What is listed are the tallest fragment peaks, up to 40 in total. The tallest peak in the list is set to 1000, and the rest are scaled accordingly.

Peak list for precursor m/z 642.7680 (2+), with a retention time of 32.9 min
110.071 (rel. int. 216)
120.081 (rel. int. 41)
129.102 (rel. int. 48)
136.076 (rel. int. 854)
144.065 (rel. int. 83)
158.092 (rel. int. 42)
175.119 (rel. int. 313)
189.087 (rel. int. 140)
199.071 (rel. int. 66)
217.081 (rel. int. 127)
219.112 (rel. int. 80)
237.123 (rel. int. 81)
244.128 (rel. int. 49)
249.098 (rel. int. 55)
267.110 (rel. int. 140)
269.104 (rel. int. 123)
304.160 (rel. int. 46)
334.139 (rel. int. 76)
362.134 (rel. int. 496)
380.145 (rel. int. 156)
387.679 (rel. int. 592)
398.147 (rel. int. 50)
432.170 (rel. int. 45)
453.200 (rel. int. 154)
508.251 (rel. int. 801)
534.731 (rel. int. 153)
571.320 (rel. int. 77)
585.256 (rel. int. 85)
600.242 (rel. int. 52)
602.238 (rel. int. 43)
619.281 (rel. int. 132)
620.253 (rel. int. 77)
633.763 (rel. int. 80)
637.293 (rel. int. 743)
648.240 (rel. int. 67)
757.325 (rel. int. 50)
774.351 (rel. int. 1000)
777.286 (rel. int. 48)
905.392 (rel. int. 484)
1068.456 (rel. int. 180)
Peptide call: DTYMHEGFER
Estimated confidence: near certain
Also possible: none found
Elemental formula: C55H77N15O19S
Precursor error: -2.1 ppm
Share of listed intensity explained: 94%
From protein: Anthrax toxin receptor 1 (ANTXR1, Q9H6X2)
Organism: Homo sapiens
Matched peaks: 110.071: immonium H, 120.081: immonium F, 136.076: immonium Y, 158.092: y1-NH3, 175.119: y1, 189.087: a2, 199.071: b2-H2O, 217.081: b2, 249.098: int HE-H2O, 267.110: int HE, 269.104: int MH, 304.160: y2, 334.139: int EGF, 362.134: b3-H2O, 380.145: b3, 387.679: y6²⁺, 398.147: int MHE, 432.170: int YMH, 453.200: y7²⁺, 508.251: y4, 534.731: y8²⁺, 585.256: y9²⁺, 619.281: y5-H2O, 620.253: a5, 633.763: precursor-H2O²⁺, 637.293: y5, 648.240: b5, 757.325: y6-NH3, 774.351: y6, 777.286: b6, 905.392: y7, 1068.456: y8

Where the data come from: The material is from Homo sapiens. Spectra were acquired by HCD fragmentation.